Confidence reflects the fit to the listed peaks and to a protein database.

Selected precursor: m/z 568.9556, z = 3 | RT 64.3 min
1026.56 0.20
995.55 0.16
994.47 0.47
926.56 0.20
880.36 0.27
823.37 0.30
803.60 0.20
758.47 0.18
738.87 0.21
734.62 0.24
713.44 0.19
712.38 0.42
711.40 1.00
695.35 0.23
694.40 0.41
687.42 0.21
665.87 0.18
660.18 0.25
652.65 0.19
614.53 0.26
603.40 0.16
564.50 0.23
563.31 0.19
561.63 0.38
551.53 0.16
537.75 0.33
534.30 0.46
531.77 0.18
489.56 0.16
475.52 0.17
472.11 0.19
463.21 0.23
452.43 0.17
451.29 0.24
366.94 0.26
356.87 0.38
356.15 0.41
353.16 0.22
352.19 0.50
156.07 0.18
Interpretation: HIIVAC[+57.0215]EGNPYVPVH (confident)
Modifications: carbamidomethylation on C6
Elemental formula: C77H117N21O21S
Calculated monoisotopic mass: 1703.8454 Da
Error: -0.2 ppm
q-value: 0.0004
Species: Bos taurus
Precursor neutral mass: 1703.845 Da
Cleavage: one end was not made by the enzyme
Fragment ions: {"156.07": "y1", "352.19": "y3", "356.15": "y6^2", "451.29": "y4", "463.21": "b4", "534.30": "b5", "537.75": "b10-H2O^2 or b10-NH3^2", "563.31": "precursor-H2O^3", "694.40": "b6", "695.35": "b6 isotope", "711.40": "y6", "712.38": "y6 isotope", "823.37": "b7", "880.36": "b8", "994.47": "b9", "995.55": "b9 isotope"}

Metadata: Sampled organism(s): Homo sapiens. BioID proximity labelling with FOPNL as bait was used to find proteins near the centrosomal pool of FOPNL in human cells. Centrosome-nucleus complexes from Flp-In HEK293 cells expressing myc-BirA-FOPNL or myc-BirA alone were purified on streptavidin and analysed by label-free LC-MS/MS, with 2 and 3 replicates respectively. Conditions of this sample: strain: HEK293 Flp-In T-REx; material: centrosome-nucleus complexes; extract: streptavidin pull-down (BioID). Cleaved with trypsin. Fragment spectra were generated by CID and measured on Orbitrap Fusion. Fragment masses are of low resolution, good to about 0.5 m/z.